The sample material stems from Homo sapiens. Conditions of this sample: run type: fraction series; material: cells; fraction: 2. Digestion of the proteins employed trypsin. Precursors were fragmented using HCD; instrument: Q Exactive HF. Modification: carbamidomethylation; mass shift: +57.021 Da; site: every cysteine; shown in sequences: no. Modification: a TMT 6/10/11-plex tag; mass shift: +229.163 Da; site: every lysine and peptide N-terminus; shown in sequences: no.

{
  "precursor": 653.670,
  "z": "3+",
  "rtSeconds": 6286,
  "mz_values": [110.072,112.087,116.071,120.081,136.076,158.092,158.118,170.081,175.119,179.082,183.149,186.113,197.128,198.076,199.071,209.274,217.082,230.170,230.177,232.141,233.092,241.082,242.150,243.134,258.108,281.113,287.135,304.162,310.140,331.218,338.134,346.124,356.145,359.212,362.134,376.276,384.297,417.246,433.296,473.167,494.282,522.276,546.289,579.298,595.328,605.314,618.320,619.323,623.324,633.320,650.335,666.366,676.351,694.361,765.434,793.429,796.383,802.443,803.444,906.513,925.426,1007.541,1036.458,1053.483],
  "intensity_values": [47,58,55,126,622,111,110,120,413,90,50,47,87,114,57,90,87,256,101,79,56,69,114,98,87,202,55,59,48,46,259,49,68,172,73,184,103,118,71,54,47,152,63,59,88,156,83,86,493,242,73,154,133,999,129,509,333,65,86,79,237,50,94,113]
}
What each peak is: 112.087 [immonium R-NH3], 136.076 [immonium Y], 158.092 [y(1)-NH3], 175.119 [y(1)], 199.071 [int(SE-H2O)], 217.082 [int(SE)], 230.170 [cleaved tag], 242.150 [int(LQ)], 243.134 [int(EL)], 258.108 [int(QE)], 287.135 [y(2)-NH3], 304.162 [y(2)], 331.218 [a(1)], 359.212 [b(1)], 417.246 [y(3)], 494.282 [a(2)], 522.276 [b(2)], 546.289 [y(4)], 595.328 [a(3)], 605.314 [b(3)-H2O], 623.324 [b(3)], 633.320 [y(5)], 666.366 [a(4)], 676.351 [b(4)-H2O], 694.361 [b(4)], 765.434 [a(5)], 793.429 [b(5)], 796.383 [y(6)], 906.513 [b(6)], 925.426 [y(7)], 1036.458 [y(8)-NH3], 1053.483 [y(8)]
Match: EYTAVLQEYSELER (0.99)
Calculated mass: 1957.9836 Da; Explained intensity: 69%; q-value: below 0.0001; Source protein: Cerebellar degeneration-related protein 2-like (CDR2L, Q86X02); Species: Homo sapiens; Precursor neutral mass: 1957.988 Da; Residues the ladder does not order: none